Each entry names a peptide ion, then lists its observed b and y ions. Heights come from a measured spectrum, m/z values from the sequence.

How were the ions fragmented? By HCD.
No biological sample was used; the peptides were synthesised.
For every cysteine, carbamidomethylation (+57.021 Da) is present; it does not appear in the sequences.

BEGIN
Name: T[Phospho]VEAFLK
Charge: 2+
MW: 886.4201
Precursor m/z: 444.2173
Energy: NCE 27
Mass	Rel. Int.	Annotation
147.113	80	y1+
260.197	70	y2+
353.710	330	y6++
407.265	60	y3+
478.302	260	y4+
607.345	1000	y5+
706.413	670	y6+
END

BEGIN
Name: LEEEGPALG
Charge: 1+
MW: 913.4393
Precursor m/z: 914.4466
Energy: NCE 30
Mass	Rel. Int.	Annotation
189.123	110	y2+
243.134	350	b2+
260.160	80	y3+
357.213	1000	y4+
372.177	170	b3+
414.235	330	y5+
501.219	150	b4+
543.277	90	y6+
558.241	90	b5+
672.320	50	y7+
726.330	420	b7+
839.415	200	b8+
END

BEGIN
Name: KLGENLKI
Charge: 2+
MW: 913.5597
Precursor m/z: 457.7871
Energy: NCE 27
Mass	Rel. Int.	Annotation
132.102	324	y1+
242.186	189	b2+
260.197	351	y2+
373.281	27	y3+
392.240	54	b7++
428.250	54	b4+
487.324	81	y4+
542.293	189	b5+
655.377	1000	b6+
673.388	784	y6+
783.472	324	b7+
786.472	730	y7+
END

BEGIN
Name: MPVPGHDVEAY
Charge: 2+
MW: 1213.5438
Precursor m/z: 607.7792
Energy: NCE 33
Mass	Rel. Int.	Annotation
182.081	890	y1+
229.101	260	b2+
253.118	350	y2+
310.155	90	b6++
328.169	940	b3+
367.668	340	b7++
382.161	20	y3+
417.202	160	b8++
425.222	10	b4+
444.198	30	y8++
481.724	330	b9++
517.242	50	b10++
542.259	40	y10++
619.302	50	b6+
733.315	90	y6+
734.329	270	b7+
790.337	40	y7+
833.397	130	b8+
887.389	1000	y8+
962.440	290	b9+
986.458	170	y9+
1033.477	130	b10+
1083.510	150	y10+
END

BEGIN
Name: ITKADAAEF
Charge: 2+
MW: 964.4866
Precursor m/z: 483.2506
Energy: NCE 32
Mass	Rel. Int.	Annotation
166.086	1000	y1+
215.139	70	b2+
295.129	40	y2+
414.271	40	b4+
529.298	70	b5+
600.335	140	b6+
671.372	200	b7+
751.362	100	y7+
800.415	110	b8+
852.410	110	y8+
END